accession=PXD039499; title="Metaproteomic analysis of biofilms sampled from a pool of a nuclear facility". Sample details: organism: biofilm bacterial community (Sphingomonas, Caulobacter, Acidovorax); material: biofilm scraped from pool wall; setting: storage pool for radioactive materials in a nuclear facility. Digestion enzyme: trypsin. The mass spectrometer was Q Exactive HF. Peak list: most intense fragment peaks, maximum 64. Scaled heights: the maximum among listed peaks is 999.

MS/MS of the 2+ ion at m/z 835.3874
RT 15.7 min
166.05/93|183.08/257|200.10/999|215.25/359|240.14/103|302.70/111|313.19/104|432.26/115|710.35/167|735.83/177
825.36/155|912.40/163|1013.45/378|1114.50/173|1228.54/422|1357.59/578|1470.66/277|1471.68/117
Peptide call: AQIENTTSDYDREK
Posterior probability: 99%
Not ruled out: none in contention
Mods: none; Calculated monoisotopic mass: 1668.7591 Da; Precursor mass error: +0.7 ppm; Explained intensity: 84%; Cleavages seen: 9 of 13; Residues whose order the peaks leave open: A1-Q2, Y10-D11, R12-K14
What each peak is: 183.08 -> b2-NH3, 200.10 -> b2, 313.19 -> b3, 432.26 -> y3, 710.35 -> y5, 735.83 -> y12²⁺, 825.36 -> y6, 912.40 -> y7, 1013.45 -> y8, 1114.50 -> y9, 1228.54 -> y10, 1357.59 -> y11, 1470.66 -> y12